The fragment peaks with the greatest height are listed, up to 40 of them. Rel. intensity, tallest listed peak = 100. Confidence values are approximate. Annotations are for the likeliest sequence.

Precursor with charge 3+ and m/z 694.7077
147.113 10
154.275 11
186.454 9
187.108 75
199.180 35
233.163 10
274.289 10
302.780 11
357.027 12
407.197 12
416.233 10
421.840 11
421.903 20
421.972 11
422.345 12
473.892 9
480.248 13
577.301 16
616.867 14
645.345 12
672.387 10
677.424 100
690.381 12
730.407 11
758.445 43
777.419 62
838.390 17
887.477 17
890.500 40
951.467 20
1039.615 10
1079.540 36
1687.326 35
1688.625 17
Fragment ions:
147.113,y1 +K
407.197,y3 +ME
577.301,y5 +VA
690.381,y6 +L
777.419,y7 +S
890.500,y8 +L
838.390,b7
951.467,b8 +L
1079.540,b9 +Q
672.387,y6-H2O
187.108,a2
Rank 1: DVMQNHLLQILSLVAMEK
Posterior probability: 0.99
Other contenders: none found
Modifications: none
Molecular formula: C91H156N24O27S2
Calculated mass: 2081.1013 Da
Precursor mass error: -0.0 ppm
Cleavages seen: 9 of 17
From protein: Glucose-6-phosphate 1-dehydrogenase (G6pd, P12646)
Position in protein: 262-279
Precursor neutral mass: 2081.101 Da

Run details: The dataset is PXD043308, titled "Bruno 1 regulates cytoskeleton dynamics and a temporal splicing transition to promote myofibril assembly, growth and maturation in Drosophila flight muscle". The origin of the sample is Drosophila melanogaster. The sample: material: flight muscle. The digest was prepared with trypsin. The fragmentation method was HCD, and the measurements were made on Q Exactive HF.